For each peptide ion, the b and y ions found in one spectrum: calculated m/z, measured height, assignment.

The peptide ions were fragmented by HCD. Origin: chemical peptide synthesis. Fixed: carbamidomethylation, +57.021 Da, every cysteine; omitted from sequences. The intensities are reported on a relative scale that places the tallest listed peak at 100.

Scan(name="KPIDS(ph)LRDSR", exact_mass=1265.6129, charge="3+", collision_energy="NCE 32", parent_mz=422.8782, ions=[(175.119, 10, "y1"), (226.155, 3, "b2"), (262.151, 100, "y2"), (267.143, 1, "y4++"), (323.685, 25, "y5++"), (339.239, 2, "b3"), (377.178, 5, "y3"), (464.698, 1, "y7++"), (569.766, 14, "y9++"), (646.363, 2, "y5")])

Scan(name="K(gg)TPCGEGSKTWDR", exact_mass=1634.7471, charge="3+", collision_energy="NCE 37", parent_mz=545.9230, ions=[(175.119, 23, "y1"), (290.146, 3, "y2"), (344.193, 7, "b2"), (353.188, 2, "y5++"), (425.214, 6, "y7++"), (476.225, 12, "y3"), (489.736, 2, "y8++"), (518.246, 8, "y9++"), (577.273, 28, "y4"), (598.262, 40, "y10++"), (601.276, 3, "b4"), (646.788, 100, "y11++"), (658.298, 1, "b5"), (697.312, 12, "y12++"), (705.368, 10, "y5"), (792.400, 7, "y6"), (849.421, 25, "y7"), (978.464, 7, "y8"), (1035.485, 45, "y9"), (1195.516, 25, "y10"), (1292.569, 3, "y11")])

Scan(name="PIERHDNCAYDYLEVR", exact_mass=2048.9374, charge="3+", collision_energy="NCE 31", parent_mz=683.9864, ions=[(175.119, 49, "y1"), (211.144, 25, "b2"), (274.187, 75, "y2"), (317.177, 2, "b5++"), (340.187, 6, "b3"), (374.690, 24, "b6++"), (403.230, 17, "y3"), (431.712, 54, "b7++"), (479.237, 5, "y7++"), (496.288, 12, "b4"), (511.727, 65, "b8++"), (516.314, 32, "y4"), (547.246, 36, "b9++"), (628.777, 7, "b10++"), (633.347, 11, "b5"), (679.377, 100, "y5"), (686.291, 29, "b11++"), (748.374, 22, "b6"), (767.823, 4, "b12++"), (794.404, 86, "y6"), (855.886, 9, "y13++"), (862.417, 16, "b7"), (920.408, 31, "y14++"), (957.468, 74, "y7"), (976.950, 27, "y15++"), (1022.447, 2, "b8"), (1028.505, 27, "y8"), (1093.484, 7, "b9"), (1188.535, 9, "y9"), (1302.578, 8, "y10"), (1371.575, 3, "b11")])

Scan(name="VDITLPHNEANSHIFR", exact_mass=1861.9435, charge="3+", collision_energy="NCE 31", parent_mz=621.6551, ions=[(175.119, 7, "y1"), (215.103, 15, "b2"), (322.187, 6, "y2"), (328.187, 6, "b3"), (422.725, 1, "y7++"), (429.234, 12, "b4"), (435.271, 4, "y3"), (542.318, 2, "b5"), (544.268, 5, "y9++"), (572.330, 6, "y4"), (612.797, 31, "y10++"), (659.362, 7, "y5"), (661.323, 100, "y11++"), (717.865, 11, "y12++"), (768.389, 14, "y13++"), (773.405, 6, "y6"), (824.931, 11, "y14++"), (844.442, 7, "y7"), (882.445, 16, "y15++"), (973.485, 6, "y8"), (1087.528, 22, "y9"), (1224.587, 2, "y10"), (1321.640, 7, "y11")])

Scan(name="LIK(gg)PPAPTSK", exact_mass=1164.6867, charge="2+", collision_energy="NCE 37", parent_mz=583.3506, ions=[(147.113, 3, "y1"), (227.175, 3, "b2"), (234.145, 6, "y2"), (335.193, 2, "y3"), (349.198, 3, "y7++"), (432.245, 30, "y4"), (469.313, 18, "b3"), (470.267, 3, "y8++"), (503.282, 6, "y5"), (600.335, 23, "y6"), (697.388, 100, "y7"), (939.526, 8, "y8")])

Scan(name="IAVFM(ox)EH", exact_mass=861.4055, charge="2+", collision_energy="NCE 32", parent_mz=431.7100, ions=[(156.077, 100, "y1"), (185.128, 93, "b2"), (285.119, 45, "y2"), (432.155, 50, "y3"), (579.223, 85, "y4"), (678.292, 56, "y5"), (749.329, 66, "y6")])

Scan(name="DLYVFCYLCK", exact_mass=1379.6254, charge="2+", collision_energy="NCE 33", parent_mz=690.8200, ions=[(147.113, 6, "y1"), (229.118, 52, "b2"), (307.143, 43, "y2"), (392.182, 37, "b3"), (420.228, 19, "y3"), (445.699, 4, "y6++"), (491.250, 5, "b4"), (583.291, 21, "y4"), (638.318, 3, "b5"), (743.321, 31, "y5"), (890.390, 100, "y6"), (989.458, 50, "y7"), (1152.522, 23, "y8")])

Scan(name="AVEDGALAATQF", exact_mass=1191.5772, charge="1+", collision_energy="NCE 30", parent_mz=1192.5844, ions=[(171.113, 18, "b2"), (294.145, 23, "y2"), (300.155, 11, "b3"), (395.193, 16, "y3"), (415.182, 14, "b4"), (472.204, 19, "b5"), (543.241, 100, "b6"), (650.351, 11, "y6"), (656.325, 74, "b7"), (727.362, 60, "b8"), (798.399, 24, "b9"), (899.447, 7, "b10")])

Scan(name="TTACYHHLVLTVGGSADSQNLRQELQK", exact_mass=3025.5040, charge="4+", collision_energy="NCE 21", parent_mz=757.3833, ions=[(492.721, 7, "b8++"), (542.256, 27, "b9++"), (598.798, 27, "b10++"), (649.322, 27, "b11++"), (698.856, 20, "b12++"), (727.366, 13, "b13++"), (787.400, 20, "y14++"), (815.911, 100, "y15++"), (865.445, 27, "y16++"), (915.969, 27, "y17++"), (942.143, 13, "y25+++"), (972.511, 13, "y18++")])

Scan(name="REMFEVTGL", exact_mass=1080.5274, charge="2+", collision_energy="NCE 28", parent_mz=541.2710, ions=[(132.102, 33, "y1"), (189.123, 79, "y2"), (286.151, 1, "b2"), (290.171, 46, "y3"), (347.155, 7, "b5++"), (389.239, 4, "y4"), (396.689, 3, "b6++"), (417.191, 7, "b3"), (447.213, 18, "b7++"), (475.724, 2, "b8++"), (564.260, 14, "b4"), (693.302, 92, "b5"), (792.371, 100, "b6"), (893.419, 72, "b7"), (950.440, 40, "b8")])

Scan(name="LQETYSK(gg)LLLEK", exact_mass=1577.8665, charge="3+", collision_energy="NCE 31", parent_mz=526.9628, ions=[(147.113, 53, "y1"), (242.150, 93, "b2"), (276.155, 61, "y2"), (308.207, 2, "y5++"), (371.193, 17, "b3"), (389.239, 94, "y3"), (429.276, 11, "y6++"), (472.240, 17, "b4"), (472.792, 27, "y7++"), (482.740, 2, "b7++"), (502.324, 90, "y4"), (539.282, 3, "b8++"), (554.324, 30, "y8++"), (604.848, 17, "y9++"), (615.408, 100, "y5"), (635.304, 11, "b5"), (669.369, 19, "y10++"), (716.888, 3, "b11++"), (722.336, 5, "b6"), (733.398, 20, "y11++"), (857.545, 24, "y6"), (944.578, 44, "y7"), (964.473, 4, "b7"), (1077.557, 5, "b8"), (1107.641, 15, "y8"), (1190.642, 3, "b9"), (1208.688, 8, "y9")])